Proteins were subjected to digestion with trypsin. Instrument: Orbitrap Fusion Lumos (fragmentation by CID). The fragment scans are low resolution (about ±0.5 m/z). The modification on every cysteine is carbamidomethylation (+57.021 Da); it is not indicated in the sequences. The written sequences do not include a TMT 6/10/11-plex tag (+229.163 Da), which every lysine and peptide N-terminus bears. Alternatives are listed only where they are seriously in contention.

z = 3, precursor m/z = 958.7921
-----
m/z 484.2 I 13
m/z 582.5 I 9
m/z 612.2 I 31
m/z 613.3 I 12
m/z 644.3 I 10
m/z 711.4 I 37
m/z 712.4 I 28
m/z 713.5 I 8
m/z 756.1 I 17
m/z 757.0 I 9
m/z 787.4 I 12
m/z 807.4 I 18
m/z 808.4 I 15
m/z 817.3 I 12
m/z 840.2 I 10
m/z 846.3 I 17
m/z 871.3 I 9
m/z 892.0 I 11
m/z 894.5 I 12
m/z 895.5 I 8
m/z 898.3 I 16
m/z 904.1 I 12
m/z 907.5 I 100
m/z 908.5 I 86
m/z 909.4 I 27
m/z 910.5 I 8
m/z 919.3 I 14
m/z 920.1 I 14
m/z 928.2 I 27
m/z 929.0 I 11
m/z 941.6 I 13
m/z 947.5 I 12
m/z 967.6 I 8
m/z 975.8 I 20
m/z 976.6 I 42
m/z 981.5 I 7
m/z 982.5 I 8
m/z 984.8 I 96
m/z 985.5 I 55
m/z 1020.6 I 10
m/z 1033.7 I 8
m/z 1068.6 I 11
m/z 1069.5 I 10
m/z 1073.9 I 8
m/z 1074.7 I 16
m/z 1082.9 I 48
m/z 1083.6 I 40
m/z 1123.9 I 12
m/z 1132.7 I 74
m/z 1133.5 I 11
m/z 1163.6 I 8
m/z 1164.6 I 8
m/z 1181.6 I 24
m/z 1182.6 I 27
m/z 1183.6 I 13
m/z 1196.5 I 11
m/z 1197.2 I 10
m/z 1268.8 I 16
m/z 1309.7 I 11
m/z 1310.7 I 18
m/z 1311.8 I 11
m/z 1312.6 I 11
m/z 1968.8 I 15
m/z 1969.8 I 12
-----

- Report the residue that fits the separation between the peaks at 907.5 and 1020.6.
  The match is leucine or isoleucine (L/I): gap 113.1, residue mass 113.1.

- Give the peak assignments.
  484.2 y5, 612.2 y6, 613.3 y6 isotope, 644.3 b3, 711.4 y7, 756.1 b11++, 807.4 b4, 894.5 b5, 895.5 b5 isotope, 907.5 y9, 928.2 b14++, 981.5 b6, 984.8 b15++, 1020.6 y10, 1068.6 b7, 1082.9 b17++, 1163.6 b8-H2O, 1164.6 b8-H2O isotope, 1181.6 b8, 1196.5 b19++, 1309.7 b9

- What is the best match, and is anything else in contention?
  VWEYSSSIQNSDNDLPVVQGSSSF
Reliability: 99%